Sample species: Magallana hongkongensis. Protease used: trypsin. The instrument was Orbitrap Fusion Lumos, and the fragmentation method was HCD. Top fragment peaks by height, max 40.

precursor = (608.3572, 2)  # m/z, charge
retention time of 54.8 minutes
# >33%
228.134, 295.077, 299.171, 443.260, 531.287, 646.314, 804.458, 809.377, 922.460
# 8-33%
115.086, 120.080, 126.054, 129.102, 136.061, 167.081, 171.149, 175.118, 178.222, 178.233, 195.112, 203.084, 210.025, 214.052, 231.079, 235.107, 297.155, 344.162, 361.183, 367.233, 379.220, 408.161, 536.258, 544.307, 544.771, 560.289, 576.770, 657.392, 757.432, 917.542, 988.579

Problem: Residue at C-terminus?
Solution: Lysine, K.

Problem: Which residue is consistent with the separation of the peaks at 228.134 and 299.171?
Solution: For a gap of 71.037, the match is alanine (A), with residue mass 71.037.

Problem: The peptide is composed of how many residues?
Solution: Residue count: 11.

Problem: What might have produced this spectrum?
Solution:
1. INALFLTPAQK, 0.99

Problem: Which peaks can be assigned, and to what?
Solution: 443.260 is y4; 804.458 is y7; 299.171 is b3; 228.134 is b2; 657.392 is y6; 988.579 is y9; 129.102 is y1-H2O; 544.307 is y5; 120.080 is imm F; 917.542 is y8; 297.155 is internal-PAQ
Likely co-fragmented peptide: M[Oxidation]M[Oxidation]LYDGLADR [z=2] - 175.118 is y1; 295.077 is b2; 361.183 is y3; 408.161 is b3; 531.287 is y5; 646.314 is y6; 809.377 is y7; 922.460 is y8